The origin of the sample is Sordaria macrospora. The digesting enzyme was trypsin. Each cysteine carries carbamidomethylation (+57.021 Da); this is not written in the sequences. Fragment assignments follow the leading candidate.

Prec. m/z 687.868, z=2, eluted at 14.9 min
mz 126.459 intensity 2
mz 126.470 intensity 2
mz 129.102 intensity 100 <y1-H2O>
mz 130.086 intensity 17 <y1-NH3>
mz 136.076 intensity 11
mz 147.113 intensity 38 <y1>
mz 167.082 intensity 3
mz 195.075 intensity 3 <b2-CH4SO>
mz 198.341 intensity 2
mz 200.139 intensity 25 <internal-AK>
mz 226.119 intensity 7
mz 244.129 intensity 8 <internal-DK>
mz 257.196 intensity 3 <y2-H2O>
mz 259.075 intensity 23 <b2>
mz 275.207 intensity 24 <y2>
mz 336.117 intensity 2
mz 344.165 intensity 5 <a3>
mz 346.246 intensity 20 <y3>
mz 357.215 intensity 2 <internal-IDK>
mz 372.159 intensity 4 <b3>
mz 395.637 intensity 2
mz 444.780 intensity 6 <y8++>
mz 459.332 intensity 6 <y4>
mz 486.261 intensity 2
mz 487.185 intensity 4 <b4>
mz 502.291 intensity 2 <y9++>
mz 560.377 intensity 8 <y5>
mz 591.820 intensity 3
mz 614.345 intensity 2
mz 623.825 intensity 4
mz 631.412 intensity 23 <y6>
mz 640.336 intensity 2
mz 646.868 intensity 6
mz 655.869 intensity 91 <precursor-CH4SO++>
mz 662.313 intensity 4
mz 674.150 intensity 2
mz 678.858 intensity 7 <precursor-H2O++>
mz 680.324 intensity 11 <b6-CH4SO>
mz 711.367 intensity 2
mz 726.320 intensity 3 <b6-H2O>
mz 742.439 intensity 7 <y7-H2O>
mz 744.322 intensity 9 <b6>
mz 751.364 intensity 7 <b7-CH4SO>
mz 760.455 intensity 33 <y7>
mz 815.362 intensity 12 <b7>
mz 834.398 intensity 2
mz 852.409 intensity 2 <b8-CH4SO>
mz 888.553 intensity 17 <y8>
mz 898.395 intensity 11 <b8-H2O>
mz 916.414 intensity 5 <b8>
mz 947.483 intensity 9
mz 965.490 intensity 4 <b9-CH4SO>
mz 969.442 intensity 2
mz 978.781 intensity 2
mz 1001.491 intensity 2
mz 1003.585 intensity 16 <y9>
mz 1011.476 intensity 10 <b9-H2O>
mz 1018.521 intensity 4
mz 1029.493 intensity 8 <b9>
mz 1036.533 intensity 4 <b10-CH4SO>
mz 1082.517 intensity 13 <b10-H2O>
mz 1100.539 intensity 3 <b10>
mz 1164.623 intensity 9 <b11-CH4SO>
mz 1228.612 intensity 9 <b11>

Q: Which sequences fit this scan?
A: (-17.03)-QM(+15.99)IDKEATIAKK, 99%